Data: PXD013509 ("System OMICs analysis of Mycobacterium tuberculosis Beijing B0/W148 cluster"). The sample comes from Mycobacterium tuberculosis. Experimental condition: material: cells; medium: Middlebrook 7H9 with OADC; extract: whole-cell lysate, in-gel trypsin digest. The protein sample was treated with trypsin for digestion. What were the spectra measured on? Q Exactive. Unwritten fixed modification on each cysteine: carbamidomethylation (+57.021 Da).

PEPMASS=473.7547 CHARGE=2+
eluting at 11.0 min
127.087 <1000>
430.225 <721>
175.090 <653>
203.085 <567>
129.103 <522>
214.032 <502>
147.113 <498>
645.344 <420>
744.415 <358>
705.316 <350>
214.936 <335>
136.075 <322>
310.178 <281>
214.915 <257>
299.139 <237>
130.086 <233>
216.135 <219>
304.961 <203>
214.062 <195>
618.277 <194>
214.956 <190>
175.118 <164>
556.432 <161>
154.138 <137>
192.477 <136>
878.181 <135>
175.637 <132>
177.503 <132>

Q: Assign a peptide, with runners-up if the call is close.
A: AMVSKPEGK
Certainty: almost certain, 99%

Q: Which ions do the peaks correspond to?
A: 430.225 -> y4+, 175.090 -> a2+, 203.085 -> b2+, 129.103 -> y1-H2O+, 147.113 -> y1+, 645.344 -> y6+, 744.415 -> y7+, 130.086 -> y1-NH3+

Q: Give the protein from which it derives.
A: Cytochrome c oxidase subunit 2 (ctaC, P9WP69), residues 188 to 196.

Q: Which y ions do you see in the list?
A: y1, y4, y6 and y7.

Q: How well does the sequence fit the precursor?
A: Theory gives m/z 473.7550; the error is then -0.5 ppm.

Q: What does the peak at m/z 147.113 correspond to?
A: Ion y1+ is the peak at m/z 147.113: the last residue (K), charge 1+.